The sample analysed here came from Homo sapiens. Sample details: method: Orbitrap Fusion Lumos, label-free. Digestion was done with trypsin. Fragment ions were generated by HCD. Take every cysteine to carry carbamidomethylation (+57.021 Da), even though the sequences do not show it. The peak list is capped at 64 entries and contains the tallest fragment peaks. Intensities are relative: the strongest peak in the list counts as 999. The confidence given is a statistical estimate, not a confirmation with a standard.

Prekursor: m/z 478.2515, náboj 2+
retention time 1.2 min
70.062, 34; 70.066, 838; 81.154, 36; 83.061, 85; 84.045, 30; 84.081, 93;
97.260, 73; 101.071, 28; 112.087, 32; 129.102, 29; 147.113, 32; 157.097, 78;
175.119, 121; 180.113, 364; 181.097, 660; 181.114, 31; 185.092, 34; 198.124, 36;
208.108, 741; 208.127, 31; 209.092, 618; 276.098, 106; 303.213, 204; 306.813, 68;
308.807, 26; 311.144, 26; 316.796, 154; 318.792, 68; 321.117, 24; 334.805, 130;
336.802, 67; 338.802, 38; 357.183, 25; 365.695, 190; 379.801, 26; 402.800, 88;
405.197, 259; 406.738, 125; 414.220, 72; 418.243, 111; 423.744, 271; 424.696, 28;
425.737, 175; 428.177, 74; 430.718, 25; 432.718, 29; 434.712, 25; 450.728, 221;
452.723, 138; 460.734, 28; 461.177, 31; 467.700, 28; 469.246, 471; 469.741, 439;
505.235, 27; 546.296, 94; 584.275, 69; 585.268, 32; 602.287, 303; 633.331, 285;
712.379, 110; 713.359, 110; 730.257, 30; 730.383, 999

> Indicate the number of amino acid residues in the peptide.
The peptide has 8 residues.

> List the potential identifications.
QPPSQDRK
Match confidence: high, 99%

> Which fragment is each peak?
147.11 is y_1 +K; 303.21 is y_2 +R; 418.24 is y_3 +D; 546.30 is y_4 +Q; 633.33 is y_5 +S; 730.38 is y_6 +P; 365.70 is y_6^2; 414.22 is y_7^2 +P; 405.20 is b_7^2; 129.10 is y_1-18; 712.38 is y_6-18; 713.36 is y_6-17; 357.18 is y_6-17^2; 208.11 is b_2-18; 209.09 is b_2-17; 101.07 is a_1; 198.12 is a_2; 469.25 is parent-18^2; 469.74 is parent-17^2; 157.10 is internal-PS-28; 185.09 is internal-PS; 428.18 is internal-PSQD; 584.28 is internal-PSQDR; 70.07 is P immonium; 84.05 is Q-17 immonium; 84.08 is K-17 immonium; 112.09 is R-17 immonium

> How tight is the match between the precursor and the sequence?
With a calculated m/z of 478.2514, the error comes to +0.2 ppm.

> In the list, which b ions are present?
b7.

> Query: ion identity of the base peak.
m/z: 730.383 | Ion: y_6 | Description: the last 6 residues (PSQDRK), charge 1+